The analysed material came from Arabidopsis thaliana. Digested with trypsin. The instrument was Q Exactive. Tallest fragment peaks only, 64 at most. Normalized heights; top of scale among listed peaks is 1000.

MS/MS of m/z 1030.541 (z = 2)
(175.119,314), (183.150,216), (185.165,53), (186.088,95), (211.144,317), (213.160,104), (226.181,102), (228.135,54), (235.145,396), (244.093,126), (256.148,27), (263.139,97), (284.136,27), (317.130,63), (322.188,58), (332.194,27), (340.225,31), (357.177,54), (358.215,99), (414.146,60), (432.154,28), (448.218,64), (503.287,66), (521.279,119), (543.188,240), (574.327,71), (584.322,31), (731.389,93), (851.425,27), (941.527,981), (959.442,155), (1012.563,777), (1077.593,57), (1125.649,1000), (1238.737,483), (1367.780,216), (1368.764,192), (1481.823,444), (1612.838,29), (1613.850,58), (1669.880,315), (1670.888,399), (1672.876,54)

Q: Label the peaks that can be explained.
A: [(175.119, "y_1+ +R"), (322.188, "y_2+ +F"), (584.322, "y_4+ +YV"), (731.389, "y_5+ +F"), (941.527, "y_7+ +PI"), (1012.563, "y_8+ +A"), (1125.649, "y_9+ +L"), (1238.737, "y_10+ +I"), (1367.780, "y_11+ +E"), (1481.823, "y_12+ +N"), (1669.880, "y_14+ +GM"), (263.139, "b_2+ +YV"), (448.218, "b_4+ +QG"), (235.145, "a_2+"), (183.150, "internal PI-CO"), (186.088, "internal QG"), (211.144, "internal PI"), (228.135, "internal VQ"), (244.093, "internal NE"), (317.130, "internal QGM"), (357.177, "internal NEI"), (358.215, "internal PIF"), (432.154, "internal GMNE"), (521.279, "internal PIFY"), (1670.888, "y_14+ 13C")]

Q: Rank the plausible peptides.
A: YVQGMNEILAPIFYVFR
Assignment confidence: 99%

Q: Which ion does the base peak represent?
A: What appears at m/z 1125.649 is y_9+, namely the last 9 residues (LAPIFYVFR), charge 1+.

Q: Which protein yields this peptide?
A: Rab-GAP TBC domain-containing protein (C24_LOCUS440, A0A5S9SKZ1), residues 270 to 286 (shared; other genes: 4).